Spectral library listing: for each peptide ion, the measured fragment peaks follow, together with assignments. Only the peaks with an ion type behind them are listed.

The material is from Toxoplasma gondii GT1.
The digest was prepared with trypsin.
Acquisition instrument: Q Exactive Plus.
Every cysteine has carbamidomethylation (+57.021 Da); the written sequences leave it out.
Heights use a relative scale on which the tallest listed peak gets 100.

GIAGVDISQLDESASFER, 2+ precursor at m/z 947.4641
143.117,10.5 a2
171.112,9.9 b2
175.119,8.7 y1
201.122,6.1 IS internal
228.133,6.6 AGV internal
242.149,9.5 b3
272.123,6.3 GVD internal
299.171,10.1 b4
304.161,4.5 y2
343.161,23.0 AGVD internal
370.244,26.8 a5
398.240,10.4 b5
495.255,5.7 b6-H2O
513.265,8.0 b6
538.263,5.5 y4
609.298,10.2 y5
626.356,4.3 b7
696.328,19.0 y6
825.372,25.7 y7
940.392,41.2 y8
1053.480,41.2 y9
1164.509,9.0 y10-NH3
1181.536,22.4 y10
1268.574,100.0 y11
1381.652,28.7 y12
1496.683,58.1 y13
Confidence in the match: almost certain